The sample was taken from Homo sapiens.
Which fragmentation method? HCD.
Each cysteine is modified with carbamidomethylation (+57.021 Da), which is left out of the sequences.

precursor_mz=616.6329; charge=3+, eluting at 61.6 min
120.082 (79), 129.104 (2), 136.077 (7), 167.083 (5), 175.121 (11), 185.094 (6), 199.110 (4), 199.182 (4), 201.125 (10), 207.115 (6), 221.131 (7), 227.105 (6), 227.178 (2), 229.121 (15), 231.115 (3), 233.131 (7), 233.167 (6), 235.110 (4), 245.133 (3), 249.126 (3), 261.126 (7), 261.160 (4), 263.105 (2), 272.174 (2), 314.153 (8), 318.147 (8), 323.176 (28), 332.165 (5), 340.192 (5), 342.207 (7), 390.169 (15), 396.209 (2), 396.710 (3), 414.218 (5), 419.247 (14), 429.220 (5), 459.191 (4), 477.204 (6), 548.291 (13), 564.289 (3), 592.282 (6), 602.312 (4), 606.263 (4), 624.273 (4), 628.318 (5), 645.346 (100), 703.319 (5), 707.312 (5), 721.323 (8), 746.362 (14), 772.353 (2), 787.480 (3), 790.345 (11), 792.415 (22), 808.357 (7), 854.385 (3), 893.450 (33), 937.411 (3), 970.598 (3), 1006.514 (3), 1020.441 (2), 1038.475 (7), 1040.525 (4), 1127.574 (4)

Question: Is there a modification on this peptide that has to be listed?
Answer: No modification to report.

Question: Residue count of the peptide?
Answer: 15 residues long.

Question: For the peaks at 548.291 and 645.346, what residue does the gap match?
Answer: gap=97.055; residue=proline (P); residue mass=97.053

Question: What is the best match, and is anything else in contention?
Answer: PSFPYESFTFPELMR, 99%

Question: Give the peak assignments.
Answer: 120.082 -> imm. F | 136.077 -> imm. Y | 167.083 -> b2-H2O | 175.121 -> y1 | 185.094 -> b2 | 199.110 -> int. PE-CO | 207.115 -> int. SF-CO | 221.131 -> int. FT-CO | 227.105 -> int. PE | 231.115 -> int. FT-H2O | 233.131 -> int. PY-CO | 235.110 -> int. SF | 245.133 -> int. FP | 249.126 -> int. FT | 261.126 -> int. PY | 314.153 -> b3-H2O | 323.176 -> y5^2 | 332.165 -> b3 | 340.192 -> int. PEL | 390.169 -> int. PYE | 396.710 -> y6^2 | 419.247 -> y3 | 429.220 -> b4 | 477.204 -> int. PYES | 548.291 -> y4 | 564.289 -> y9^2 | 592.282 -> b5 | 624.273 -> int. PYESF | 628.318 -> y5-NH3 | 645.346 -> y5 | 703.319 -> b6-H2O | 721.323 -> b6 | 790.345 -> b7-H2O | 792.415 -> y6 | 808.357 -> b7 | 937.411 -> b8-H2O | 1038.475 -> b9-H2O | 1040.525 -> y8 | 1127.574 -> y9

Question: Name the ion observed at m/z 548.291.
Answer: Peak m/z 548.291 -> y4: the last 4 residues (ELMR), charge 1+.